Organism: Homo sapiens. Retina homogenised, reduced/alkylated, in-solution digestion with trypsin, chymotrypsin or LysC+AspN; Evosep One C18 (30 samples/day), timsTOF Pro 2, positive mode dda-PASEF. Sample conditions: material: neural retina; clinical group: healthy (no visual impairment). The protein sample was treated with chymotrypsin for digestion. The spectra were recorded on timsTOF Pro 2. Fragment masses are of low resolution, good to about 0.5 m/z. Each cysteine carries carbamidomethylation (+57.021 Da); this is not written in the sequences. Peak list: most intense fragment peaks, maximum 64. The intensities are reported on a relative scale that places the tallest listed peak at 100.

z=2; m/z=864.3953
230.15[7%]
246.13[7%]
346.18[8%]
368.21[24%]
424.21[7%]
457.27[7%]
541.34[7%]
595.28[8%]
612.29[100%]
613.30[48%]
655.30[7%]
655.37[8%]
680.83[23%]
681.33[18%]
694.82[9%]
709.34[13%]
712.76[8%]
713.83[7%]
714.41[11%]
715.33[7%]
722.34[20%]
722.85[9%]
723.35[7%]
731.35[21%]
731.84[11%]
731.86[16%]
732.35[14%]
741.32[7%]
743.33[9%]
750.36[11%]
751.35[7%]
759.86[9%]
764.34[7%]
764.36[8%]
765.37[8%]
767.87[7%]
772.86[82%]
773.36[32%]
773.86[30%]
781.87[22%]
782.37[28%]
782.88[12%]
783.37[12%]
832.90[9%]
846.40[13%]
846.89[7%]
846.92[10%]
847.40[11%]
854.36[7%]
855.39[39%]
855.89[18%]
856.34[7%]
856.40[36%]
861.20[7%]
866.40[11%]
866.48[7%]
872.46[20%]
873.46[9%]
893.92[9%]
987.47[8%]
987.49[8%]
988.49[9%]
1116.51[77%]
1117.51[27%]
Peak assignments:
612.29: y5
1116.51: b10
613.30: y5 M+1
855.39: precursor-H2O++
856.40: y7
1117.51: b10 M+1
368.21: y3
680.83: b12++
781.87: b14++
731.35: b13++
872.46: b8
714.41: b6
873.46: b8 M+1
987.49: b9
595.28: y5-NH3
741.32: y6
457.27: b4
854.36: b8-H2O
230.15: b2
541.34: b5-NH3
Best candidate: TQVQTRSADEPM[+15.9949]TTF
Reliability: high
Mods: oxidation on M12
Chemical formula: C71H114N20O28S
Calculated mass: 1726.7832 Da
Share of listed intensity explained: 47%
Backbone bonds with an ion: 9 of 14
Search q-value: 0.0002
Source protein: Transcription elongation factor A protein 1 (TCEA1, P23193)
Species: Homo sapiens